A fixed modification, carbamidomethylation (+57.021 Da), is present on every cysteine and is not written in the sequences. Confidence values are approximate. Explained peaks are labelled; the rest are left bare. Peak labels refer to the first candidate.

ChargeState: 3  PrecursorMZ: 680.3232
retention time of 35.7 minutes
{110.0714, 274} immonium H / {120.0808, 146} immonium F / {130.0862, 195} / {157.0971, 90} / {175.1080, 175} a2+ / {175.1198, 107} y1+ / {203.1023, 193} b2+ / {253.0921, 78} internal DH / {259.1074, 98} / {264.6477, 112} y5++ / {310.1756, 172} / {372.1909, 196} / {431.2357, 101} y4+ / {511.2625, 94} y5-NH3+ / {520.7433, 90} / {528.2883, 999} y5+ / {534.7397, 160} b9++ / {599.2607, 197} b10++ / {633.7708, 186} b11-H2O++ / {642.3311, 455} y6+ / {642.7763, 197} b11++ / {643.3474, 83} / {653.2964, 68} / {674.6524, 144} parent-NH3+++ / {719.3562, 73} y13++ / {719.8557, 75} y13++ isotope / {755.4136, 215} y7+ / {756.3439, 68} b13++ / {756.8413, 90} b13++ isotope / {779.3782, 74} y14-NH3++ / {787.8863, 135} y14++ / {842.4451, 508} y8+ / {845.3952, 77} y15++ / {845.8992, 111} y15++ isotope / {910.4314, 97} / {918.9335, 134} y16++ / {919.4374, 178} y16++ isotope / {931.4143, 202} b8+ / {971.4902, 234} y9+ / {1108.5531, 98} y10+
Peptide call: TTFDHTLDHESLNPGAQR
Certainty: 0.99
Lower-ranked matches: -
Modified residues: none
Formula: C86H131N27O31
Cleavages seen: 12 of 17
Protein's organism: Homo sapiens

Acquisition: In terms of species, the sample is from Homo sapiens. Ion dissociation was performed by HCD.